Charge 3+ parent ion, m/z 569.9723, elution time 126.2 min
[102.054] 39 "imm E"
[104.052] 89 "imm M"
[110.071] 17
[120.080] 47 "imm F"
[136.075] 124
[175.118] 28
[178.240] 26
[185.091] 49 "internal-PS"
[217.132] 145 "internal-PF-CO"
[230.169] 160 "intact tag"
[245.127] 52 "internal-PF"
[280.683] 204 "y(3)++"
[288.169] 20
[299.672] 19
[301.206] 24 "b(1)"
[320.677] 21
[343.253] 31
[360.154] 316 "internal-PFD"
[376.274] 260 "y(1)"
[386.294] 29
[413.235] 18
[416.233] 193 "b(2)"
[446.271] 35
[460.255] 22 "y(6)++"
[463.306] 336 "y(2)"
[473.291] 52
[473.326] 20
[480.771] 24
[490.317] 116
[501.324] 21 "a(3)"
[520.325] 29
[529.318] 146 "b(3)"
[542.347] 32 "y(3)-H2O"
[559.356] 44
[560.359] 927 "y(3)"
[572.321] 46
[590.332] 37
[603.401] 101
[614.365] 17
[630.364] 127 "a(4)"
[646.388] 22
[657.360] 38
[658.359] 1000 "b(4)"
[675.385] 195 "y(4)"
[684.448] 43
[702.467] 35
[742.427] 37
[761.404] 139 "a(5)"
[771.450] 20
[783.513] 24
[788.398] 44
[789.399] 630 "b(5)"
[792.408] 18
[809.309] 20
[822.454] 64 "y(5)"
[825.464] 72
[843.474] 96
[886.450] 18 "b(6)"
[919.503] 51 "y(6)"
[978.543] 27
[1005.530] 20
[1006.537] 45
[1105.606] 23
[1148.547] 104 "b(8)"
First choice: [+229.1629]-ADIEMPFDPSK[+229.1629] (prob. 99%)
Modifications: a TMT 6/10/11-plex tag on the N-terminus and a TMT 6/10/11-plex tag on K11 | Molecular formula: C71[13C]8H124N14[15N]2O23S | Monoisotopic mass: 1706.8955 Da | Cleavages seen: 10 of 10 | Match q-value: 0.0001 | Observed mass: 1706.895 Da | Order not fixed by the main ion series: none
Apparently also in the isolation window: [+229.1629]-LGGDLGTYVINK[+229.1629] [z=3] - 490.317 y(2) | 572.321 b(4) | 603.401 y(3) | 702.467 y(4) | 742.427 b(6) | 843.474 b(7) | 1006.537 b(8) | 1105.606 b(9)

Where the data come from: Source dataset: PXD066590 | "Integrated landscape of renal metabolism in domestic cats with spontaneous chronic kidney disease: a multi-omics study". The sample was taken from Felis catus. Recorded for this sample: material: kidney cortex. Enzyme: trypsin. Spectra were acquired on Orbitrap Fusion Lumos.